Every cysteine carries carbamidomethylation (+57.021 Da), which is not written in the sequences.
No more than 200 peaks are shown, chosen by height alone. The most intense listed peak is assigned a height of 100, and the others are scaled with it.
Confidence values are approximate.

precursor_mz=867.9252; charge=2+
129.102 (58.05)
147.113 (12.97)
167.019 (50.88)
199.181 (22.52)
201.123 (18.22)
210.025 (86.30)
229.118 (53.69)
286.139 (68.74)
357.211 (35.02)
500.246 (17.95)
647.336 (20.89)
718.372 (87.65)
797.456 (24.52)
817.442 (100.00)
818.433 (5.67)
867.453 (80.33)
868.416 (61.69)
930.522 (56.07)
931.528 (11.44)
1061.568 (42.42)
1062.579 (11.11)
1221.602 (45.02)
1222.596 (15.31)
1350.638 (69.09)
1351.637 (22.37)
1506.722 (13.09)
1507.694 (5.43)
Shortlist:
1. VEGVECMIVANDATVK, probability 0.99
Mods: only the fixed ones
Elemental formula: C72H123N19O26S2
Precursor mass error: +1.8 ppm
Share of listed intensity explained: 64%
Bond coverage: 10 of 15
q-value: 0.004
Protein match: Methylcrotonyl-CoA carboxylase biotin-containing subunit beta (mccB, Q88FM4)
Order not shown by the fragments: V1-E2, N11-V15
Matched peaks: y_1-H2O at 129.102, y_1 at 147.113, a_2 at 201.123, b_2 at 229.118, b_3 at 286.139, y_6 at 647.336, y_7 at 718.372, y_8 at 817.442, y_9 at 930.522, y_9 isotope at 931.528, y_10 at 1061.568, y_10 isotope at 1062.579, y_11 at 1221.602, y_11 isotope at 1222.596, y_12 at 1350.638, y_12 isotope at 1351.637, y_14 at 1506.722

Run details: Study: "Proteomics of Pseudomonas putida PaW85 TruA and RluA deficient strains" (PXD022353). Sample organism: Pseudomonas putida KT2440. Sample conditions: strain: PaW85 (KT2440 isogenic); material: whole cells; genotype: rluA deletion; medium: M9 glucose + casamino acids; time: mid-log phase. The digest was prepared with trypsin. Which instrument? LTQ Orbitrap XL.